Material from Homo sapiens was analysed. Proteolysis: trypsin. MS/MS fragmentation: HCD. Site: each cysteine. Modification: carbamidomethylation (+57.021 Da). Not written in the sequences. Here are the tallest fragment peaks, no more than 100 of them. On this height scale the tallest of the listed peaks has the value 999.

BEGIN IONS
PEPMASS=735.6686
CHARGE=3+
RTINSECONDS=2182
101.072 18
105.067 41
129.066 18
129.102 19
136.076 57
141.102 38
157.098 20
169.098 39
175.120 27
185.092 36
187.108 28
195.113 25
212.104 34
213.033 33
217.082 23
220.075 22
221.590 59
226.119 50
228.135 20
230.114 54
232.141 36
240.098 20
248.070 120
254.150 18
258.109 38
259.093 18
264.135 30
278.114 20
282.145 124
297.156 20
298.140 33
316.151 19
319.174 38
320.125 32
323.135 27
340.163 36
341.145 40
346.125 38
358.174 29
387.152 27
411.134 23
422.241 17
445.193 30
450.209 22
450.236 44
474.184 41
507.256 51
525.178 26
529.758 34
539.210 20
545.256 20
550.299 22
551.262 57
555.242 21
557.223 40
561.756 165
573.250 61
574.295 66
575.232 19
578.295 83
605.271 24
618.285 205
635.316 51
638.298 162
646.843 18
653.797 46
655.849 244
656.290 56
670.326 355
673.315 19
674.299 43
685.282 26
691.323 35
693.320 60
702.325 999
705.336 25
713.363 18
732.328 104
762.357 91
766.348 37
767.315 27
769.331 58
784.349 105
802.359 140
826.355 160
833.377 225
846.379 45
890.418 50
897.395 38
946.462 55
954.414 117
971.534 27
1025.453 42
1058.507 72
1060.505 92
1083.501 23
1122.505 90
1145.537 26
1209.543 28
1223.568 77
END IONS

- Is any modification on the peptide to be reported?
  Yes - oxidation on M20.

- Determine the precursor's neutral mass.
  With 1.00728 as the proton mass, (m/z − 1.00728) × 3 = 2203.984 Da.

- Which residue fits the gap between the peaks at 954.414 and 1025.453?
  Subtraction gives 71.039, which matches the residue mass of alanine (A) (71.037).

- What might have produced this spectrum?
  1) VSEEQTQPPSPAGAGMSTAM(ox)GR [99%]

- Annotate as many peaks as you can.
  101.07 = immonium Q | 129.07 = internal-AG | 157.10 = internal-PS-CO | 169.10 = b2-H2O | 175.12 = y1 | 185.09 = internal-PS | 187.11 = b2 | 195.11 = internal-PP | 212.10 = internal-QT-H2O | 217.08 = internal-SE | 226.12 = internal-QP | 230.11 = internal-QT | 232.14 = y2 | 240.10 = internal-EQ-H2O | 258.11 = internal-EQ | 259.09 = internal-EE | 264.14 = internal-PPS-H2O | 282.15 = internal-PPS | 297.16 = internal-PAGA | 298.14 = b3-H2O | 316.15 = b3 | 320.13 = internal-MST | 340.16 = internal-QTQ-H2O | 346.13 = internal-SEE | 358.17 = internal-QTQ | 387.15 = internal-EEQ | 445.19 = b4 | 450.21 = y4 | 450.24 = internal-PPSPA | 474.18 = internal-SEEQ | 507.26 = internal-PPSPAG | 529.76 = y12-CH4SO^2 | 545.26 = a5 | 551.26 = y5 | 555.24 = b5-H2O | 561.76 = y12^2 | 573.25 = b5 | 574.30 = y6-CH4SO | 605.27 = y13^2 | 638.30 = y6 | 653.80 = y14^2 | 656.29 = b6-H2O | 670.33 = y15-CH4SO^2 | 674.30 = b6 | 693.32 = y15-H2O^2 | 702.33 = y15^2 | 705.34 = y7-CH4SO | 762.36 = y8-CH4SO | 766.35 = y16^2 | 769.33 = y7 | 784.35 = b7-H2O | 802.36 = b7 | 826.36 = y8 | 890.42 = y10-CH4SO | 897.40 = y9 | 954.41 = y10 | 1025.45 = y11 | 1058.51 = y12-CH4SO | 1083.50 = b10 | 1122.51 = y12 | 1145.54 = y13-CH4SO | 1209.54 = y13

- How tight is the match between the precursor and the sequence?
  From the calculated m/z, 735.6685, an error of +0.1 ppm follows.

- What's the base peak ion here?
  The ion y15^2 gives the peak at m/z 702.325; it corresponds to the last 15 residues (PPSPAGAGMSTAMGR), charge 2+.